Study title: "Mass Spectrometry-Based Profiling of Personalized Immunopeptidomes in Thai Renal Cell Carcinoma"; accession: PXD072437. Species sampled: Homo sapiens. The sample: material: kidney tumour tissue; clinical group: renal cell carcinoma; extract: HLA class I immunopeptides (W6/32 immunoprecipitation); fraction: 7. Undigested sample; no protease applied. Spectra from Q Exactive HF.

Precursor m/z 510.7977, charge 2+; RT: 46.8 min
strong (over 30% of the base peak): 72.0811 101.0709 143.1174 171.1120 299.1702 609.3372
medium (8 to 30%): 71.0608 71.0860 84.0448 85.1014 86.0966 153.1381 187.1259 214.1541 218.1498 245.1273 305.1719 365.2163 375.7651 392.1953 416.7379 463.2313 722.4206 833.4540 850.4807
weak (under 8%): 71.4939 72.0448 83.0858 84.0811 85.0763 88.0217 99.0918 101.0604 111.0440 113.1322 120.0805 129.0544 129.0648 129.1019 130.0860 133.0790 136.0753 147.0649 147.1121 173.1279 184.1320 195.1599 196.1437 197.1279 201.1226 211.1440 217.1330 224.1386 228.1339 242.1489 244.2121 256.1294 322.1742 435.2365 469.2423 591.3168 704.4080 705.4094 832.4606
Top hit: AVQIPFFAK - 99%
Modified residues: none | Formula: C51H77N11O11 | Share of listed intensity explained: 74% | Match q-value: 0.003 | Taxon: Homo sapiens | Residues the ladder does not order: A1-V2, P5-F6
Peak labels: imm(V) = 72.0811, imm(Q-NH3) = 84.0448, imm(K-NH3) = 84.0811, imm(L/I) = 86.0966, imm(Q) = 101.0709, imm(F) = 120.0805, y1-H2O = 129.1019, y1-NH3 = 130.0860, a2 = 143.1174, y1 = 147.1121, b2 = 171.1120, y2-NH3 = 201.1226, internal-IP = 211.1440, internal-QI-CO = 214.1541, internal-PF-CO = 217.1330, y2 = 218.1498, internal-VQ = 228.1339, internal-QI = 242.1489, internal-PF = 245.1273, b3 = 299.1702, y5^2 = 305.1719, y3 = 365.2163, internal-PFF = 392.1953, internal-PFFA = 463.2313, y5 = 609.3372, y6 = 722.4206, y7-NH3 = 833.4540, y7 = 850.4807